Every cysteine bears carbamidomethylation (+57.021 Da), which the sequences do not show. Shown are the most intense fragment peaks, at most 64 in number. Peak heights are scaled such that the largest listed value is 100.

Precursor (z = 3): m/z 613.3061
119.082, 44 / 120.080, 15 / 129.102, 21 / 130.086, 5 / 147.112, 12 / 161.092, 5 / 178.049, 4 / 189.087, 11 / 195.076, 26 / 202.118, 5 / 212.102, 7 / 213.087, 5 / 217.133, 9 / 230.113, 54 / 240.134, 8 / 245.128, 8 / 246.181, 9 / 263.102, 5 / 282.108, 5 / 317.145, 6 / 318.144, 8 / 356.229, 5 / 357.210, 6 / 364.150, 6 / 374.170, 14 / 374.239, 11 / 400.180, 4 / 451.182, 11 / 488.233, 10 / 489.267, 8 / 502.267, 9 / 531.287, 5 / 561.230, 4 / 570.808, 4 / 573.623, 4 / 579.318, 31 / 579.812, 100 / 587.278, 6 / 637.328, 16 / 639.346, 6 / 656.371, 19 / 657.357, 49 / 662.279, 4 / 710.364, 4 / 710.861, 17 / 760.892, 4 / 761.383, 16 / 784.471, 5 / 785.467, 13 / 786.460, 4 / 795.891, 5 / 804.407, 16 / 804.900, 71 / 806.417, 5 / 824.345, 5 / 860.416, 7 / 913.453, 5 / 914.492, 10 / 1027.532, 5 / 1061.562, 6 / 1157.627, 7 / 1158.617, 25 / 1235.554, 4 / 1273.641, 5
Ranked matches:
1. TQSTFDPFEKPAN[Deamidated]QVK, probability 0.99
Formula: C82H124N20O28 | Matched intensity: 70% | Protein: Cyclin-dependent kinase 14 (CDK14, O94921) | Measured neutral mass: 1836.896 Da
Explained peaks: imm. F = 120.080, y1-H2O = 129.102, y1-NH3 = 130.086, y1 = 147.112, int(ST-CO) = 161.092, int(ST) = 189.087, a2 = 202.118, b2-H2O = 212.102, b2-NH3 = 213.087, int(PF-CO) = 217.133, b2 = 230.113, int(PF) = 245.128, y2 = 246.181, int(FD) = 263.102, b3 = 317.145, y3-H2O = 356.229, y3-NH3 = 357.210, int(TFD) = 364.150, int(PFE) = 374.170, y3 = 374.239, b4-H2O = 400.180, int(STFD) = 451.182, y4 = 489.267, int(PFEK) = 502.267, y9++ = 531.287, y10-H2O++ = 570.808, y10++ = 579.812, y11++ = 637.328, y6 = 657.357, b6-H2O = 662.279, y12++ = 710.861, y13++ = 761.383, y14-H2O++ = 795.891, y14++ = 804.900, y15-NH3++ = 860.416, y8 = 914.492, y9 = 1061.562, y10 = 1158.617, y11 = 1273.641

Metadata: The specimen is from Homo sapiens. Proteolysis: trypsin. Ions fragmented via HCD.